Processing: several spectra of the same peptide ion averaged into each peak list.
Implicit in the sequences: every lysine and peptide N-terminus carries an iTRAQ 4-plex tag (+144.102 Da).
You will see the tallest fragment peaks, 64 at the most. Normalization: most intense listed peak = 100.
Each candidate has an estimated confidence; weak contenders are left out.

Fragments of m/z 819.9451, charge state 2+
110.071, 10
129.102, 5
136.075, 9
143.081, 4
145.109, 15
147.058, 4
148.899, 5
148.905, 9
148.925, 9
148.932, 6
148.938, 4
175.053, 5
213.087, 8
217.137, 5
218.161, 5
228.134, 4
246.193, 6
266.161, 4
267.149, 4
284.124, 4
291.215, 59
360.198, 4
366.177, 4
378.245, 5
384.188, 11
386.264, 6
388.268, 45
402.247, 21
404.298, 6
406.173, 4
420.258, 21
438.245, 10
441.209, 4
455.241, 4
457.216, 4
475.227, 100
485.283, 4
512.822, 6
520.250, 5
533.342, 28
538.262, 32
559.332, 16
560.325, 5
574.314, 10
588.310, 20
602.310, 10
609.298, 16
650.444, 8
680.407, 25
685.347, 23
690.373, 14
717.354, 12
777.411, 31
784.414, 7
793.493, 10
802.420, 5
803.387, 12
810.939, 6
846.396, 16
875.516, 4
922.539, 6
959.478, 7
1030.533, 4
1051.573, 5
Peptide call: TNDIEELFLEK
Probability: 99%
Modifications: only the fixed ones
Theoretical neutral mass: 1637.8756 Da
Share of listed intensity explained: 47%
Bond coverage: 9 of 10
Order not shown by the fragments: T1-N2
Fragment assignments: intact tag (145.109); a1 (218.161); y1 (291.215); b2 (360.198); y2-H2O (402.247); y2 (420.258); b3-H2O (457.216); b3 (475.227); y3 (533.342); b4 (588.310); y4 (680.407); b5 (717.354); y5 (793.493); p-H2O²⁺ (810.939); b6 (846.396); y6 (922.539); b7 (959.478); y7 (1051.573)

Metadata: Sample from Plasmodium falciparum. Fragmentation method: HCD.